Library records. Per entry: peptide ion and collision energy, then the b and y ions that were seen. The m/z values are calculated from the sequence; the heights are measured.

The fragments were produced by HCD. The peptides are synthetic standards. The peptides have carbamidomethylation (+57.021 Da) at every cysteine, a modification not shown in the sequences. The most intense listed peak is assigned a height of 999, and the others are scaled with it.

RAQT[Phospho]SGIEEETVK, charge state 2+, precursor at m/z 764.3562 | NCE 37
m/z 147.113 (I=999) [y1] / m/z 228.146 (I=150) [b2] / m/z 246.181 (I=579) [y2] / m/z 347.229 (I=420) [y3] / m/z 356.204 (I=260) [b3] / m/z 397.681 (I=20) [b7^2] / m/z 462.203 (I=60) [b8^2] / m/z 476.271 (I=200) [y4]
m/z 526.724 (I=30) [b9^2] / m/z 537.218 (I=20) [b4] / m/z 605.314 (I=140) [y5] / m/z 624.250 (I=30) [b5] / m/z 681.272 (I=210) [b6] / m/z 734.357 (I=90) [y6] / m/z 794.356 (I=450) [b7] / m/z 847.441 (I=20) [y7]
m/z 904.462 (I=60) [y8] / m/z 923.398 (I=360) [b8] / m/z 991.494 (I=160) [y9] / m/z 1052.441 (I=270) [b9] / m/z 1181.483 (I=170) [b10] / m/z 1282.531 (I=50) [b11] / m/z 1381.599 (I=20) [b12]

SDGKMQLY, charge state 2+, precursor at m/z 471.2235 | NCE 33
m/z 182.081 (I=999) [y1] / m/z 203.066 (I=260) [b2] / m/z 295.165 (I=110) [y2] / m/z 324.145 (I=30) [b6^2] / m/z 380.687 (I=10) [b7^2] / m/z 388.183 (I=80) [b4] / m/z 519.223 (I=130) [b5] / m/z 554.264 (I=40) [y4]
m/z 647.282 (I=320) [b6] / m/z 682.359 (I=40) [y5] / m/z 739.381 (I=140) [y6] / m/z 760.366 (I=90) [b7] / m/z 854.408 (I=40) [y7]

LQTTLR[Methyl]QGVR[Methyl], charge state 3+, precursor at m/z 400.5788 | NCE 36
m/z 189.135 (I=589) [y1] / m/z 242.150 (I=110) [b2] / m/z 322.204 (I=90) [y5^2] / m/z 345.224 (I=170) [y3] / m/z 378.746 (I=120) [y6^2] / m/z 429.269 (I=240) [y7^2] / m/z 473.283 (I=400) [y4] / m/z 479.793 (I=999) [y8^2]
m/z 543.823 (I=480) [y9^2]

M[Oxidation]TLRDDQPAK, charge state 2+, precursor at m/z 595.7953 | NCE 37
m/z 147.113 (I=519) [y1] / m/z 218.150 (I=240) [y2] / m/z 249.090 (I=100) [b2] / m/z 315.203 (I=619) [y3] / m/z 374.668 (I=50) [b6^2] / m/z 438.698 (I=130) [b7^2] / m/z 443.261 (I=100) [y4] / m/z 518.276 (I=60) [b4]
m/z 522.278 (I=140) [y9^2] / m/z 558.288 (I=70) [y5] / m/z 748.329 (I=539) [b6] / m/z 876.388 (I=999) [b7] / m/z 1044.478 (I=110) [b9]

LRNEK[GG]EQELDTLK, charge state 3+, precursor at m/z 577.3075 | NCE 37
m/z 147.113 (I=629) [y1] / m/z 260.197 (I=330) [y2] / m/z 270.192 (I=240) [b2] / m/z 361.245 (I=450) [y3] / m/z 378.212 (I=70) [b5^2] / m/z 384.235 (I=160) [b3] / m/z 442.733 (I=50) [b6^2] / m/z 476.271 (I=430) [y4]
m/z 513.278 (I=999) [b4] / m/z 589.356 (I=549) [y5] / m/z 718.398 (I=490) [y6] / m/z 755.416 (I=180) [b5] / m/z 808.916 (I=70) [y12^2] / m/z 846.457 (I=210) [y7] / m/z 884.458 (I=350) [b6] / m/z 975.499 (I=170) [y8]

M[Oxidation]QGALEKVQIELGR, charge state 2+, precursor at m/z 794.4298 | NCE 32
m/z 175.119 (I=190) [y1] / m/z 232.140 (I=250) [y2] / m/z 276.101 (I=539) [b2] / m/z 333.123 (I=470) [b3] / m/z 345.224 (I=380) [y3] / m/z 404.160 (I=579) [b4] / m/z 471.790 (I=60) [y8^2] / m/z 474.267 (I=400) [y4]
m/z 517.244 (I=140) [b5] / m/z 536.311 (I=70) [y9^2] / m/z 587.351 (I=330) [y5] / m/z 592.854 (I=80) [y10^2] / m/z 628.372 (I=90) [y11^2] / m/z 646.286 (I=90) [b6] / m/z 656.883 (I=500) [y12^2] / m/z 715.410 (I=789) [y6]
m/z 720.912 (I=160) [y13^2] / m/z 774.381 (I=60) [b7] / m/z 814.478 (I=979) [y7] / m/z 873.450 (I=110) [b8] / m/z 942.573 (I=879) [y8] / m/z 1001.508 (I=70) [b9] / m/z 1071.616 (I=999) [y9] / m/z 1114.593 (I=50) [b10]
m/z 1184.700 (I=739) [y10] / m/z 1243.635 (I=40) [b11] / m/z 1255.737 (I=240) [y11] / m/z 1312.758 (I=839) [y12] / m/z 1440.817 (I=40) [y13]

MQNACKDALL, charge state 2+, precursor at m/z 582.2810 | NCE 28
m/z 132.102 (I=390) [y1] / m/z 245.186 (I=270) [y2] / m/z 260.106 (I=789) [b2] / m/z 374.149 (I=200) [b3] / m/z 424.673 (I=170) [b7^2] / m/z 445.186 (I=140) [b4] / m/z 460.192 (I=350) [b8^2] / m/z 559.345 (I=130) [y5]
m/z 605.217 (I=110) [b5] / m/z 719.376 (I=250) [y6] / m/z 733.312 (I=50) [b6] / m/z 790.413 (I=200) [y7] / m/z 848.339 (I=120) [b7] / m/z 904.456 (I=779) [y8] / m/z 919.376 (I=999) [b8] / m/z 1032.460 (I=340) [b9]

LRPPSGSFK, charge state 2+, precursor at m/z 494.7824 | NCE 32
m/z 147.113 (I=722) [y1] / m/z 270.192 (I=578) [b2] / m/z 276.169 (I=72) [b5^2] / m/z 294.181 (I=313) [y2] / m/z 304.679 (I=12) [b6^2] / m/z 348.195 (I=96) [b7^2] / m/z 360.190 (I=180) [y7^2] / m/z 367.245 (I=12) [b3]
m/z 381.213 (I=60) [y3] / m/z 421.730 (I=24) [b8^2] / m/z 438.235 (I=120) [y4] / m/z 525.267 (I=48) [y5] / m/z 551.330 (I=60) [b5] / m/z 608.352 (I=205) [b6] / m/z 622.320 (I=120) [y6] / m/z 695.383 (I=710) [b7]
m/z 719.372 (I=999) [y7] / m/z 842.452 (I=433) [b8] / m/z 875.473 (I=24) [y8]

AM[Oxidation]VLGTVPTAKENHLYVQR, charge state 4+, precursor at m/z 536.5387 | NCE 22
m/z 219.080 (I=394) [b2] / m/z 318.148 (I=333) [b3] / m/z 431.232 (I=91) [b4] / m/z 485.928 (I=424) [y12^3] / m/z 518.951 (I=61) [y13^3] / m/z 526.948 (I=30) [b15^3] / m/z 552.634 (I=30) [y14^3] / m/z 565.309 (I=91) [y4]
m/z 571.641 (I=636) [y15^3] / m/z 589.301 (I=91) [b6] / m/z 609.336 (I=787) [y16^3] / m/z 629.339 (I=30) [y10^2] / m/z 642.358 (I=999) [y17^3] / m/z 679.862 (I=30) [y11^2] / m/z 728.389 (I=666) [y12^2] / m/z 856.958 (I=182) [y15^2]

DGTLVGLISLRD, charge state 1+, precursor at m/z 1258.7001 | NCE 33
m/z 274.103 (I=844) [b3] / m/z 387.187 (I=788) [b4] / m/z 486.256 (I=380) [b5] / m/z 543.277 (I=563) [b6] / m/z 656.361 (I=338) [b7] / m/z 1143.673 (I=999) [y11]